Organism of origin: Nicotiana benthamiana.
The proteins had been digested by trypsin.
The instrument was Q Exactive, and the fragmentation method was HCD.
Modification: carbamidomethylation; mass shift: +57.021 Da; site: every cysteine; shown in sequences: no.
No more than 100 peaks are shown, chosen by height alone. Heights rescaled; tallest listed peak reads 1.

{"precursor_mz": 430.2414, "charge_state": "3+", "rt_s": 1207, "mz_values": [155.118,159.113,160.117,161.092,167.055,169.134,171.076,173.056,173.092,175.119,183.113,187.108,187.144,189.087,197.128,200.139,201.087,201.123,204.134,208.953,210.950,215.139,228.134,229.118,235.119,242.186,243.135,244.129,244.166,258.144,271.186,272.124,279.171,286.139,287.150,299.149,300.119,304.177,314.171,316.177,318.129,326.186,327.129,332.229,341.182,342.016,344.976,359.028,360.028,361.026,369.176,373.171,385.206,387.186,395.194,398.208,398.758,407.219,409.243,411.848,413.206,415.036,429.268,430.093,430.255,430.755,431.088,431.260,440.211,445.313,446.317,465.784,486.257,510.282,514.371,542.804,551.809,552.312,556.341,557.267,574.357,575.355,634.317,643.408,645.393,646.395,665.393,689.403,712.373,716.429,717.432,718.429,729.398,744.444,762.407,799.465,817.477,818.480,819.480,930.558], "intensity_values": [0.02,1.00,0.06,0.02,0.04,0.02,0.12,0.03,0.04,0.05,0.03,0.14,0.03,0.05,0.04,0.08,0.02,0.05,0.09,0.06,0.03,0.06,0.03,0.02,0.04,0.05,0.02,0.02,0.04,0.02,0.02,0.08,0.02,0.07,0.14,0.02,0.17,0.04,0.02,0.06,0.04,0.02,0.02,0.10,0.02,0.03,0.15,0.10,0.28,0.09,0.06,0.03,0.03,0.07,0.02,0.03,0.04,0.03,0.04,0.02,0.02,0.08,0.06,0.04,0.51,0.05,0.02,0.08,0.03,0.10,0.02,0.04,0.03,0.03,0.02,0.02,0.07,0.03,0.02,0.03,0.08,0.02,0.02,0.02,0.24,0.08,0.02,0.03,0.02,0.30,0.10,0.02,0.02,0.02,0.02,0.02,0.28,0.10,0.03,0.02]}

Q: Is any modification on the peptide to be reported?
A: No modifications to list.

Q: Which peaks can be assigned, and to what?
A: 204.134 y2 +GK; 332.229 y3 +K; 445.313 y4 +L; 574.357 y5 +E; 645.393 y6 +A; 716.429 y7 +A; 817.477 y8 +T; 409.243 y8 2+; 930.558 y9 +L; 465.784 y9 2+; 551.809 y11 2+ +GD; 187.108 b2 +SV; 244.129 b3 +G; 556.341 y5-H2O; 279.171 y5-NH3 2+; 799.465 y8-H2O; 542.804 y11-H2O 2+; 159.113 a2; 173.056 int GD; 173.092 int TA; 187.144 int LT-CO; 197.128 int LT-H2O; 201.087 int AE; 201.123 int DL-CO; 215.139 int LT; 229.118 int DL; 242.186 int LK; 243.135 int EL; 272.124 int VGD; 286.139 int GDL; 314.171 int AEL; 373.171 int TAAE; 385.206 int VGDL; 387.186 int GDLT; 160.117 a2 isotope; 446.317 y4 isotope; 552.312 y11 2+ isotope; 575.355 y5 isotope; 646.395 y6 isotope; 717.432 y7 isotope; 718.429 y7 2nd isotope; 818.480 y8 isotope; 819.480 y8 2nd isotope

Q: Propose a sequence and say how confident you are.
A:
1) SVGDLTAAELKGK	0.99